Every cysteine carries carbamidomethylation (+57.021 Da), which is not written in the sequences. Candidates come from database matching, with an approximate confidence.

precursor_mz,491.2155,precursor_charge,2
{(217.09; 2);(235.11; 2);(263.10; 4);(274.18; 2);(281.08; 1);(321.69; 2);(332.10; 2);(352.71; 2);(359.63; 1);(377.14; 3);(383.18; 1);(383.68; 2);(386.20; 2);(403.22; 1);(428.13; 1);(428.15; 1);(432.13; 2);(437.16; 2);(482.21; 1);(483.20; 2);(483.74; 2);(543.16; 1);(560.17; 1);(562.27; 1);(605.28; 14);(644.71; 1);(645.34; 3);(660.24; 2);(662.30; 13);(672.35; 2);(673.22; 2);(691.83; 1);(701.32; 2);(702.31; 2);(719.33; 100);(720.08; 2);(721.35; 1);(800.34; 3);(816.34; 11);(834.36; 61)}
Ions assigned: y7 at 719.33, y8 at 834.36, y5 at 605.28, y6 at 662.30, y8-H2O at 816.34, b2 at 263.10, b4 at 377.14, internal DSE at 332.10, y7-NH3 at 702.31, y3-NH3 at 386.20, y2 at 274.18, y7-H2O at 701.32, a2 at 235.11, prec-H2O(2+) at 482.21, y3 at 403.22
Peptide: FDGGDSEVR
Assignment confidence: 0.99
Molecular formula: C40H60N12O17 | Monoisotopic mass: 980.4199 Da | Precursor error: -3.6 ppm | Share of listed intensity explained: 84% | Bonds covered: 6 of 8 | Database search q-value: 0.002 | Precursor neutral mass: 980.416 Da | Termini: one end was not made by the enzyme | Order not fixed by the main ion series: D5-S6, V8-R9

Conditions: The origin of the sample is Mycobacterium phage Bxb1. Sample details: material: purified phage particles; extract: SDS lysate, S-trap tryptic digest. Protein cleavage by trypsin. The measurements were made on timsTOF Pro 2.